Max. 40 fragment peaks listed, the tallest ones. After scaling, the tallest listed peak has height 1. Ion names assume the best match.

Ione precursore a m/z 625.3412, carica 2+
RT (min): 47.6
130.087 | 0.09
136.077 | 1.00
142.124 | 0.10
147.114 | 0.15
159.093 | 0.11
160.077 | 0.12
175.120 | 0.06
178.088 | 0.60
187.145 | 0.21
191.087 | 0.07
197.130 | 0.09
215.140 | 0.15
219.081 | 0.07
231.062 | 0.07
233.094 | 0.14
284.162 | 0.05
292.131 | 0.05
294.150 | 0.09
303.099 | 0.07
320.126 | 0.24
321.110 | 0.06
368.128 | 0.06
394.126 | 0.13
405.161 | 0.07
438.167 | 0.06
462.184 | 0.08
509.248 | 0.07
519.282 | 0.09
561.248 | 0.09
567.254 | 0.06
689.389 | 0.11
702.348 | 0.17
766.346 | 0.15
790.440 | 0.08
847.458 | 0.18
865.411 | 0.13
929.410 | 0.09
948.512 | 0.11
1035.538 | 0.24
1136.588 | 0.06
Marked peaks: y1 (147.114), y5 (519.282), y7 (689.389), y8 (790.440), y9 (847.458), y10 (948.512), y11 (1035.538), y12 (1136.588), b2 (215.140), y1-NH3 (130.087), b2-H2O (197.130), b3-H2O (284.162), a2 (187.145)
Best match: LTSTGTGLGESVK (confidence 0.99)
Mods: none
Calculated monoisotopic mass: 1248.6561 Da
Error: +9.4 ppm
Protein match: 3-hydroxypropionyl-coenzyme A dehydratase (101740084, A0A8R2AF55)
Taxon: Bombyx mori
Precursor neutral mass: 1248.668 Da
Order not shown by the fragments: G7-L8, G9-V12

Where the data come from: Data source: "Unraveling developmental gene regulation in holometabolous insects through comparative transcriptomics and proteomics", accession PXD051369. Sampled organism(s): Bombyx mori. Sample details: material: whole animal; time: egg, freshly laid (white); stage: egg. The proteins had been digested by trypsin. Acquisition details: instrument Orbitrap Exploris 480, fragmentation HCD.